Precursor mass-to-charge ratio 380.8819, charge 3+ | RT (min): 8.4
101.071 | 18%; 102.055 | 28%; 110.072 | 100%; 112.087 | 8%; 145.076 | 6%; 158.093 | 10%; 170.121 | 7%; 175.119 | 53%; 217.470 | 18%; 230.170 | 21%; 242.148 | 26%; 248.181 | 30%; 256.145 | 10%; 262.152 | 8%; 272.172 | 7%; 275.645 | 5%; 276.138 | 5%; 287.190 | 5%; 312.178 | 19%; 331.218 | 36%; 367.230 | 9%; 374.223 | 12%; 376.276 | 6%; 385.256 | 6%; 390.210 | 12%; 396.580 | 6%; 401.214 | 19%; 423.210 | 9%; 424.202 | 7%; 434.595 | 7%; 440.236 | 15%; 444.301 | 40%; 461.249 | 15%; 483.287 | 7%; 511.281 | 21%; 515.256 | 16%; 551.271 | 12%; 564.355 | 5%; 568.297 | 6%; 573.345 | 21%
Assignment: [TMT6plex]-TLEQQHR
Match confidence: 0.99
PTMs: a TMT 6/10/11-plex tag on the N-terminus
Elemental formula: C45[13C]4H82N15[15N]O15
Theoretical neutral mass: 1139.6250 Da
Precursor mass error: -1.0 ppm
Bond coverage: 6 of 6
Protein match: Thioredoxin domain containing 11 (Txndc11, B2RYB1)
Residues: 840-846
Species: Rattus norvegicus
Measured neutral mass: 1139.624 Da
Residues the ladder does not order: none
Ion assignments:
101.071 | 18% Imm-Q; 102.055 | 28% Imm-E; 110.072 | 100% Imm-H; 112.087 | 8% Imm-R-NH3; 145.076 | 6% none; 158.093 | 10% y1-NH3; 170.121 | 7% none; 175.119 | 53% y1; 217.470 | 18% none; 230.170 | 21% tag ion; 242.148 | 26% none; 248.181 | 30% none; 256.145 | 10% none; 262.152 | 8% none; 272.172 | 7% none; 275.645 | 5% none; 276.138 | 5% y4-NH3++; 287.190 | 5% none; 312.178 | 19% y2; 331.218 | 36% b1; 367.230 | 9% none; 374.223 | 12% none; 376.276 | 6% none; 385.256 | 6% none; 390.210 | 12% none; 396.580 | 6% none; 401.214 | 19% none; 423.210 | 9% y3-NH3; 424.202 | 7% none; 434.595 | 7% none; 440.236 | 15% y3; 444.301 | 40% b2; 461.249 | 15% none; 483.287 | 7% none; 511.281 | 21% none; 515.256 | 16% none; 551.271 | 12% y4-NH3; 564.355 | 5% none; 568.297 | 6% y4; 573.345 | 21% b3

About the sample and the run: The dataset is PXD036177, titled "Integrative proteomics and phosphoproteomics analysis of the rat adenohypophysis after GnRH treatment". The sample analysed here came from Rattus norvegicus. Experimental condition: material: adenohypophysis; multiplexed conditions: negative control and GnRH (gonadorelin) treated. The sample was digested using trypsin. The fragmentation method was HCD, and the measurements were made on Q Exactive HF.